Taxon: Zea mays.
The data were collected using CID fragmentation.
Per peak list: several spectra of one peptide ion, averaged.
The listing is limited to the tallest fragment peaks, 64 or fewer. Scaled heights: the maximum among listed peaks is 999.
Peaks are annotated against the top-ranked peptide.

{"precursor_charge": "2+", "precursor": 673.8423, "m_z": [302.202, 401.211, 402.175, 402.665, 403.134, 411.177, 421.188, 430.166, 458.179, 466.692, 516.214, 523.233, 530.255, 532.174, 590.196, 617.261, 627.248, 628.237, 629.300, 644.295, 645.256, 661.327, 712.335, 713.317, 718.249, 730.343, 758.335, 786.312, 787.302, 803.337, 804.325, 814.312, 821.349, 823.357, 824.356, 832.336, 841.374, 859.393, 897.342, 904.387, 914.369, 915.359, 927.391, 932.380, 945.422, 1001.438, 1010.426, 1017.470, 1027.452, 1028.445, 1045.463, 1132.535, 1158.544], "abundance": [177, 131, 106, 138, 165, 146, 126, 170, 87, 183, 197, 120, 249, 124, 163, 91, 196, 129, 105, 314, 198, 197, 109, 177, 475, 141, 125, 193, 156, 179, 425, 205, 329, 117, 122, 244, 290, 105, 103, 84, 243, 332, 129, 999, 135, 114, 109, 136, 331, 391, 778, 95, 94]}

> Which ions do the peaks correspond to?
302.20 y3 +LGL | 1132.54 y9 | 401.21 b3 +TIW | 530.26 b4 +E | 644.30 b5 +N | 804.33 b6 +C[Carbamidomethyl] | 932.38 b7 +Q | 1045.46 b8 +L | 1158.54 b9 +L | 786.31 b6-H2O | 787.30 b6-NH3 | 914.37 b7-H2O | 915.36 b7-NH3 | 1027.45 b8-H2O | 1028.45 b8-NH3 | 904.39 a7 | 1017.47 a8 | 402.18 int C[Carbamidomethyl]QL | 403.13 int NC[Carbamidomethyl]Q | 430.17 int WEN | 516.21 int NC[Carbamidomethyl]QL | 532.17 int ENC[Carbamidomethyl]Q | 590.20 int WENC[Carbamidomethyl]

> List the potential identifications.
TIWENC[Carbamidomethyl]QLLGL (prob. 99%)

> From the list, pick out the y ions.
y3 and y9.

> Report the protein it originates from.
L-lactate dehydrogenase (P29038), residues 344 to 354.

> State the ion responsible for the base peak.
The m/z 932.380 peak is b7, meaning the first 7 residues (TIWENCQ), charge 1+.

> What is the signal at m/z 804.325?
m/z 804.325: b6, the first 6 residues (TIWENC), charge 1+.